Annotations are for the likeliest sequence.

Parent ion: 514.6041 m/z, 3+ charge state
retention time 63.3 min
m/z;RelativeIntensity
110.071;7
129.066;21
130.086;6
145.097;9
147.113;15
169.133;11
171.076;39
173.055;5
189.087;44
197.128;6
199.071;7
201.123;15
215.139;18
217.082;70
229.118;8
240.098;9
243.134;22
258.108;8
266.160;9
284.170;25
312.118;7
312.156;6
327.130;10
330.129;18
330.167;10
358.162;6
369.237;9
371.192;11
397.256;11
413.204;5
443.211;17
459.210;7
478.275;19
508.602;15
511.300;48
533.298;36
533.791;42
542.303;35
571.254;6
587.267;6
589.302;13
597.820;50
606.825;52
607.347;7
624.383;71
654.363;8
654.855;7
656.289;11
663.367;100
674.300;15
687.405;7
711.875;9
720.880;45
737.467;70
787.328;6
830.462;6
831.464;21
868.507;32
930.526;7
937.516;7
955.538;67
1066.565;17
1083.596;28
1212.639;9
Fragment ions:
- 147.11: y1 +K
- 284.17: y2 +H
- 397.26: y3 +L
- 511.30: y4 +N
- 624.38: y5 +L
- 737.47: y6 +L
- 369.24: y6++
- 868.51: y7 +M
- 955.54: y8 +S
- 478.28: y8++
- 1083.60: y9 +Q
- 542.30: y9++
- 1212.64: y10 +E
- 606.83: y10++
- 663.37: y11++ +L
- 720.88: y12++ +D
- 217.08: b2 +TD
- 330.17: b3 +L
- 459.21: b4 +E
- 587.27: b5 +Q
- 674.30: b6 +S
- 130.09: y1-NH3
- 266.16: y2-H2O
- 1066.57: y9-NH3
- 533.30: y9-H2O++
- 533.79: y9-NH3++
- 597.82: y10-H2O++
- 654.36: y11-H2O++
- 654.86: y11-NH3++
- 711.88: y12-H2O++
- 199.07: b2-H2O
- 312.16: b3-H2O
- 656.29: b6-H2O
- 787.33: b7-H2O
- 189.09: a2
- 508.60: precursor-H2O+++
- 201.12: int(DL-CO)
- 215.14: int(LE-CO)
- 229.12: int(DL)
- 240.10: int(EQ-H2O)
- 243.13: int(LE)
- 258.11: int(EQ)
- 358.16: int(DLE)
- 371.19: int(LEQ)
- 110.07: imm(H)
Sequence: TDLEQSMLLNLHK (0.99)
Explained intensity: 83%; Cleavages seen: 12 of 12; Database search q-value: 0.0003; Order not fixed by the main ion series: none

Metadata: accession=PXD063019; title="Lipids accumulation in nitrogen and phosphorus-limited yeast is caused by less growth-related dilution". The study covers Yarrowia lipolytica and Rhodotorula toruloides. Digest: trypsin. Precursor fragmentation: HCD.